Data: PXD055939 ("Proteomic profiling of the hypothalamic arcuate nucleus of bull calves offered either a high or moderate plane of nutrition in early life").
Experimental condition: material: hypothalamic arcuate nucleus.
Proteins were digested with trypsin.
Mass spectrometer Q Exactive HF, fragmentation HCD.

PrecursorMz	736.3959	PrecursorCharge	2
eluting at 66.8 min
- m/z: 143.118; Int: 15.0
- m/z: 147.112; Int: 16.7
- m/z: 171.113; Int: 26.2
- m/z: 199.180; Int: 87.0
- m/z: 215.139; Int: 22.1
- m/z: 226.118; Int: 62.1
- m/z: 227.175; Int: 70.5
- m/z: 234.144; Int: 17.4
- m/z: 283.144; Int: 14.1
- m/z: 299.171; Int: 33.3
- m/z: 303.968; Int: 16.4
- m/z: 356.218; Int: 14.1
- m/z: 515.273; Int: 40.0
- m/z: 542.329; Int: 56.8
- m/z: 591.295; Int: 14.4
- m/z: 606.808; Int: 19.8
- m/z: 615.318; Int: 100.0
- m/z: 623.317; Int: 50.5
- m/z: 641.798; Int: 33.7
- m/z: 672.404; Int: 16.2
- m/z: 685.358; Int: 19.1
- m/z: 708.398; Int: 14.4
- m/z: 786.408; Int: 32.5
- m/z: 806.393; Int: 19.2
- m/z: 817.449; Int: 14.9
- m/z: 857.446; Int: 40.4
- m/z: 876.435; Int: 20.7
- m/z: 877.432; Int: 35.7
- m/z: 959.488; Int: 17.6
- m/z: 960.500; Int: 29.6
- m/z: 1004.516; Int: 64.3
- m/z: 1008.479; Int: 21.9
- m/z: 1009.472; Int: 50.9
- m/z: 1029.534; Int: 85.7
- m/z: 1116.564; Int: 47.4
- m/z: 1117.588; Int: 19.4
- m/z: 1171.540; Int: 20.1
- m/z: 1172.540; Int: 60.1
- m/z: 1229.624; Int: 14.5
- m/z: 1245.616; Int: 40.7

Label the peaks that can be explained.
147.112 = y1 +K, 542.329 = y5, 817.449 = y7 +FQ, 1029.534 = y9 +PD, 515.273 = y9²⁺, 1116.564 = y10 +S, 1245.616 = y11 +E, 623.317 = y11²⁺, 227.175 = b2 +LL, 356.218 = b3 +E, 199.180 = a2, 299.171 = int(NIA)

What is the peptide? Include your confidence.
LLESPDFQPNIAK
Chance of being right: 0.99

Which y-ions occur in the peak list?
y1, y5, y7, y9, y10 and y11.

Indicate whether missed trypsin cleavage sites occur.
No missed sites.